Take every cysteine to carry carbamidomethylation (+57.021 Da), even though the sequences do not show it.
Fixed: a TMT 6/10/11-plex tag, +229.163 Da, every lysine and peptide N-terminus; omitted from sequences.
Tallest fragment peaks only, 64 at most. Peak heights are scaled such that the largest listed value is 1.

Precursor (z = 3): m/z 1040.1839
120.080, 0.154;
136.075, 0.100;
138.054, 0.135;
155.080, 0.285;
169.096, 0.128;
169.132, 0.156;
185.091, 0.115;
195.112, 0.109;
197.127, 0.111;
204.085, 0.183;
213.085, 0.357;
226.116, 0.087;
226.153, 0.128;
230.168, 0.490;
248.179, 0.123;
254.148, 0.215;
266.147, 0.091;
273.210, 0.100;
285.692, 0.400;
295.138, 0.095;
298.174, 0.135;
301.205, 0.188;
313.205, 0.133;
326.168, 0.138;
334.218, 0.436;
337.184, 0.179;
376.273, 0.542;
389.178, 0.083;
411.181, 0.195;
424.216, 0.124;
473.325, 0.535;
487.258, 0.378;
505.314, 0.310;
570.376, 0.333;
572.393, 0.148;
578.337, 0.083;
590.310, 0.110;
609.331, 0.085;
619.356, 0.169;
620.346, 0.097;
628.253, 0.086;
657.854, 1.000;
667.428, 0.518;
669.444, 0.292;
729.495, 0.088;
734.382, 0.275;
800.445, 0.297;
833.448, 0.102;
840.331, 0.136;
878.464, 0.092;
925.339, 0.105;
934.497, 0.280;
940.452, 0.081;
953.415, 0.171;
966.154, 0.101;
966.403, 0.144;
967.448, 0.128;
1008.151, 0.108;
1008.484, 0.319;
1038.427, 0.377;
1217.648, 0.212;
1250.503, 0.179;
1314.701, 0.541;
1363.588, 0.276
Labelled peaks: 376.273 y(1) +K | 505.314 y(2) +E | 619.356 y(3) +N | 734.382 y(4) +N[Deamidated] | 833.448 y(5) +V | 934.497 y(6) +T | 1217.648 y(9) +PSV | 609.331 y(9)^2 | 1314.701 y(10) +P | 657.854 y(10)^2 | 878.464 y(15)^2 | 411.181 b(1) +T[Phospho] | 925.339 b(5) | 1038.427 b(6) +L | 1250.503 b(8) +PD | 1363.588 b(9) +I | 940.452 b(6)-H3PO4 | 254.148 int(PGV) | 326.168 int(LPD) | 628.253 int(PPCCL) | 230.168 intact tag
Candidate sequences:
#1 T[Phospho]PPCCLPDIPGVTSPPSVTVN[Deamidated]NEK: 0.75
#2 T[Phospho]PPCCLPDIPGVTSPPSVTVNN[Deamidated]EK: 0.10
Precursor neutral mass: 3117.530 Da

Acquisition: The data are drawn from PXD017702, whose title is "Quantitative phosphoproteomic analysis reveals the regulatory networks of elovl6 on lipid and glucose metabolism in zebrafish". The sample analysed here came from Danio rerio. The sample: material: liver; extract: IMAC phosphopeptide enrichment; tmt mix: wild type and elovl6 knockout livers. For digestion, trypsin was used. Tandem mass spectra were obtained on Q Exactive Plus by means of HCD fragmentation.